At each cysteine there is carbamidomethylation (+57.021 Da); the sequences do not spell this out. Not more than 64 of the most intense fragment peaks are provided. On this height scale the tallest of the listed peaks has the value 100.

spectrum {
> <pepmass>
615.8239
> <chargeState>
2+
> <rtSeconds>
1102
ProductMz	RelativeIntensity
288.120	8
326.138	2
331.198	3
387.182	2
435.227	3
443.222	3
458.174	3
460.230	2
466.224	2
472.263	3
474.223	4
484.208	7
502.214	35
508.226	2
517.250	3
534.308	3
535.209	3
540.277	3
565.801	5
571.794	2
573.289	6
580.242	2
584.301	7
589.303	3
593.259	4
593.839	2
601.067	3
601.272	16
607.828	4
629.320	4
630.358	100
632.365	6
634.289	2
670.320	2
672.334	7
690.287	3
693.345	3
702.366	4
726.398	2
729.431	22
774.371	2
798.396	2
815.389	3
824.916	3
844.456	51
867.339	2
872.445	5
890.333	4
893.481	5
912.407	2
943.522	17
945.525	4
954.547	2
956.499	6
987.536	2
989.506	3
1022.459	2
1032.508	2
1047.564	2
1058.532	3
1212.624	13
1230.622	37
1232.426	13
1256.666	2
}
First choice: TGEVDVPTGSIR (0.90)
Modifications: none
Elemental formula: C51H87N15O20
Theoretical neutral mass: 1229.6252 Da
Error: +6.5 ppm
Share of listed intensity explained: 56%
Bonds covered: 4 of 11
Measured neutral mass: 1229.633 Da
Peak assignments:
mz,ion
288.120,b3
387.182,b4
472.263,y9^2
474.223,a5
484.208,b5-H2O
502.214,b5
573.289,a6
601.272,b6
630.358,y6
729.431,y7
844.456,y8
943.522,y9

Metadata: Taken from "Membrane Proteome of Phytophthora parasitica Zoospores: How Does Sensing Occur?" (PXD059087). Sample species: Phytophthora nicotianae. Experimental condition: material: zoospore flagella membrane fraction; time: zoospore stage; medium: V8 liquid medium, then 2% water agar for 7 days, zoospores released in water; extract: membrane-enriched (Mem-PER), SDS-PAGE gel band in-gel tryptic digest. Digestion protease: trypsin. Instrument of acquisition: timsTOF Pro.